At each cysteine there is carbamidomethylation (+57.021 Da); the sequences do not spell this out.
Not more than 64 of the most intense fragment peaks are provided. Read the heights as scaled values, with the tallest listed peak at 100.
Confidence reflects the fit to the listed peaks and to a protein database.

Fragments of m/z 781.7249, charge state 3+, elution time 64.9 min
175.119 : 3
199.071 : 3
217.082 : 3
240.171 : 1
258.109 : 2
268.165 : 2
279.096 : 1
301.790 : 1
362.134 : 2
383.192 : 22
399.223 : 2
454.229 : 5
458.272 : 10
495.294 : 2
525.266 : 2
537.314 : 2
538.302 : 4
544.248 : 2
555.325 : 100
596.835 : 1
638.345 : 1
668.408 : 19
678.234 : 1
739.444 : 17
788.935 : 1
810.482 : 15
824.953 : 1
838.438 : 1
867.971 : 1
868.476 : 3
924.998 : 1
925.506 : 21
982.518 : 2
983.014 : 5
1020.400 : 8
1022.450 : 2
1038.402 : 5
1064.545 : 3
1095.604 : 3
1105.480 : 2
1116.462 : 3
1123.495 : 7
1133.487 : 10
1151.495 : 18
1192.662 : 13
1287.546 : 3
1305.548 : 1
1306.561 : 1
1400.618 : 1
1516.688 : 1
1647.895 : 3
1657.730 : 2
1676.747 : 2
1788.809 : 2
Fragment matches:
- y1+ +R, 175.119
- y4+ +PVS, 458.272
- y5+ +P, 555.325
- y6+ +L, 668.408
- y7+ +A, 739.444
- y8+ +A, 810.482
- y9+ +D, 925.506
- y11+ +GL, 1095.604
- y12+ +P, 1192.662
- y12++, 596.835
- y15++ +DRI, 788.935
- y16+ +A, 1647.895
- y17++ +S, 867.971
- y18++ +N, 924.998
- y19++ +D, 982.518
- b2+ +ES, 217.082
- b9+, 1038.402
- b10+ +I, 1151.495
- b12+ +PG, 1305.548
- b17+, 1788.809
- y5-H2O+, 537.314
- y5-NH3+, 538.302
- b2-H2O+, 199.071
- b3-H2O+, 362.134
- b6-H2O+, 678.234
- b9-H2O+, 1020.400
- b10-H2O+, 1133.487
- b12-H2O+, 1287.546
- b13-H2O+, 1400.618
- b16-H2O+, 1657.730
- a10+, 1123.495
- int DAA, 258.109
- int IPG, 268.165
- int YD, 279.096
- int PGLD, 383.192
- int PGLDA, 454.229
- int PGLDAA, 525.266
- b12+ M+1, 1306.561
Potential peptides:
* ESYDNSADRIPGLDAALPPVSR (99%)
Modified residues: none
Chemical formula: C100H159N29O36
Matched intensity: 90%
Bonds covered: 17 of 21
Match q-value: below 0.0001
Protein: Uncharacterized protein (SMACR_06292, A0A8S8ZWH9)
Organism: Sordaria macrospora
Precursor neutral mass: 2342.153 Da
Order taken from the database: E1-S2, D8-R9, P19-S21

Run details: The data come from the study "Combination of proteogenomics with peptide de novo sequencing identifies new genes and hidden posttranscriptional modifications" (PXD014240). The sample is from Sordaria macrospora. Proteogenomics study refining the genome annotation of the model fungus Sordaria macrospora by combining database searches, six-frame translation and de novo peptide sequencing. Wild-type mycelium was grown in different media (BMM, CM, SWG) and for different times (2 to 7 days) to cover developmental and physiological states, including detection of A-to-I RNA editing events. Sample details: strain: R19027 (wild type); genotype: wild type; genome: PRJNA391581; material: mycelium; time: 7 days; medium: BMM liquid medium; method: trypsin digestion, pH 8. Cleaved with trypsin.